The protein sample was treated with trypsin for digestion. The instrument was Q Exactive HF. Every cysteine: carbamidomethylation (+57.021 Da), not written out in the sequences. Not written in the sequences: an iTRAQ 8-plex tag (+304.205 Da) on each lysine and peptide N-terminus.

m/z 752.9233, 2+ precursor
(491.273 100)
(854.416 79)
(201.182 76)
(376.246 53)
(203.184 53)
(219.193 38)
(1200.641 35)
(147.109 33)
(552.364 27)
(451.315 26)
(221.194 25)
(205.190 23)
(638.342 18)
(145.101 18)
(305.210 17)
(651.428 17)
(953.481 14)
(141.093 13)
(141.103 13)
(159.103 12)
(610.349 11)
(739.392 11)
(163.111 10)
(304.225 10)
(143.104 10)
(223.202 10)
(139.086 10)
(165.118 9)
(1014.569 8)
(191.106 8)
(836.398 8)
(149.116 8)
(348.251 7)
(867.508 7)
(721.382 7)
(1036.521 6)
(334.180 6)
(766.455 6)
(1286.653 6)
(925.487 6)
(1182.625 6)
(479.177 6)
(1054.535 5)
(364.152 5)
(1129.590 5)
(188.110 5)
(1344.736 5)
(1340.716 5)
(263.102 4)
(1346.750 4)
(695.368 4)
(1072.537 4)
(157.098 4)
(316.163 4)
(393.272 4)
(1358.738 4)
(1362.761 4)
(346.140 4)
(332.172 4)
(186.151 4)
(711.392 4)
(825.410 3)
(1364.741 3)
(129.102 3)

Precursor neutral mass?
The expression (m/z − 1.00728) × 2 evaluates to 1503.832 Da.

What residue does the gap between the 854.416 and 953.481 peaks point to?
Gap of 99.065 observed, consistent with residue mass 99.068 for valine (V).

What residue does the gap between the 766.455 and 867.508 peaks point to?
Spacing 101.053 -> threonine (T), residue mass 101.048.

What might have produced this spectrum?
- ADFTDVTK 99%

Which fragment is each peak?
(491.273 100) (b2)
(854.416 79) (b5)
(201.182 76) (?)
(376.246 53) (b1)
(203.184 53) (?)
(219.193 38) (?)
(1200.641 35) (?)
(147.109 33) (?)
(552.364 27) (y2)
(451.315 26) (y1)
(221.194 25) (?)
(205.190 23) (?)
(638.342 18) (b3)
(145.101 18) (?)
(305.210 17) (cleaved tag)
(651.428 17) (y3)
(953.481 14) (b6)
(141.093 13) (?)
(141.103 13) (?)
(159.103 12) (?)
(610.349 11) (a3)
(739.392 11) (b4)
(163.111 10) (?)
(304.225 10) (?)
(143.104 10) (?)
(223.202 10) (?)
(139.086 10) (?)
(165.118 9) (?)
(1014.569 8) (y6)
(191.106 8) (?)
(836.398 8) (b5-H2O)
(149.116 8) (?)
(348.251 7) (a1)
(867.508 7) (y5)
(721.382 7) (b4-H2O)
(1036.521 6) (b7-H2O)
(334.180 6) (?)
(766.455 6) (y4)
(1286.653 6) (?)
(925.487 6) (a6)
(1182.625 6) (?)
(479.177 6) (int(DFTD))
(1054.535 5) (b7)
(364.152 5) (?)
(1129.590 5) (y7)
(188.110 5) (?)
(1344.736 5) (?)
(1340.716 5) (?)
(263.102 4) (int(DF))
(1346.750 4) (?)
(695.368 4) (?)
(1072.537 4) (?)
(157.098 4) (?)
(316.163 4) (?)
(393.272 4) (?)
(1358.738 4) (?)
(1362.761 4) (?)
(346.140 4) (?)
(332.172 4) (?)
(186.151 4) (?)
(711.392 4) (a4)
(825.410 3) (?)
(1364.741 3) (?)
(129.102 3) (?)

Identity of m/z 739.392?
That's b4 at m/z 739.392, in other words the first 4 residues (ADFT), charge 1+.

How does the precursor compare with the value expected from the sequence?
The computed m/z is 752.9270; the error is therefore -4.9 ppm.